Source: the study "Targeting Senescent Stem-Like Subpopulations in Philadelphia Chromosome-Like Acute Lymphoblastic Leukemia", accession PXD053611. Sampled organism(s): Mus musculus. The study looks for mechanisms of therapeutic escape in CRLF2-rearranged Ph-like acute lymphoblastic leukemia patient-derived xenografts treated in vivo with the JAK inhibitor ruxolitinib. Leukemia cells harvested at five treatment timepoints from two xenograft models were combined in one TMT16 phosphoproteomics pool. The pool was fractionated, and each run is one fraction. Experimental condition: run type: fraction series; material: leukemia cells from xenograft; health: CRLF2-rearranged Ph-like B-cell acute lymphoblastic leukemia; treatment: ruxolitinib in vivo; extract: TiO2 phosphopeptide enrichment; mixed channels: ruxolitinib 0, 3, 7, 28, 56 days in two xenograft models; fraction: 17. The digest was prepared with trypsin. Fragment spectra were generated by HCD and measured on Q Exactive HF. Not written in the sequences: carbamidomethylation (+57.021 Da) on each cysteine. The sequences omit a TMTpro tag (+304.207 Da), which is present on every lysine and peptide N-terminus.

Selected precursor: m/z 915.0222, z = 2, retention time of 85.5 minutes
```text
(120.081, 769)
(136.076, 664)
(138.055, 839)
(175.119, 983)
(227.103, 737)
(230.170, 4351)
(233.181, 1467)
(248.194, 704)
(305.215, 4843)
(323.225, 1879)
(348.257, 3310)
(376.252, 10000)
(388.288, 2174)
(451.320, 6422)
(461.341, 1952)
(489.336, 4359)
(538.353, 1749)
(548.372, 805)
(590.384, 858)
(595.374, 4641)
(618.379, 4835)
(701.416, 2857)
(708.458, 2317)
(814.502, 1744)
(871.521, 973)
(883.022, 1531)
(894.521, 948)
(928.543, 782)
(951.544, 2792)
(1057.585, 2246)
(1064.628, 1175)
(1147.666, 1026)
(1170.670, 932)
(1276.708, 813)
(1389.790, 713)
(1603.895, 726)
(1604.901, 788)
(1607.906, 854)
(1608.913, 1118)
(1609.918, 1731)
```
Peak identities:
451.320	y_1 +K
538.353	y_2 +S
595.374	y_3 +G
708.458	y_4 +L
894.521	y_6 +GE
951.544	y_7 +G
1064.628	y_8 +L
376.252	b_1 +A
489.336	b_2 +I
618.379	b_3 +E
1147.666	y_9-CH4SO
1276.708	y_10-CH4SO
1389.790	y_11-CH4SO
701.416	b_4-CH4SO
814.502	b_5-CH4SO
871.521	b_6-CH4SO
928.543	b_7-CH4SO
1057.585	b_8-CH4SO
1170.670	b_9-CH4SO
348.257	a_1
461.341	a_2
590.384	a_3
883.022	prec-CH4SO++
305.215	cleaved tag
Suggested sequence: AIEM(+15.99)LGGELGSK, 99%
Mods: oxidation on M4
Chemical formula: C67[13C]14H139N15[15N]4O25S
Theoretical neutral mass: 1828.0261 Da
Precursor mass error: +2.0 ppm
Share of listed intensity explained: 76%
Bond coverage: 10 of 11
Source protein: Fumarate hydratase, mitochondrial (Fh, P97807)
Species: Mus musculus
Measured neutral mass: 1828.030 Da
Residues whose order the peaks leave open: G7-E8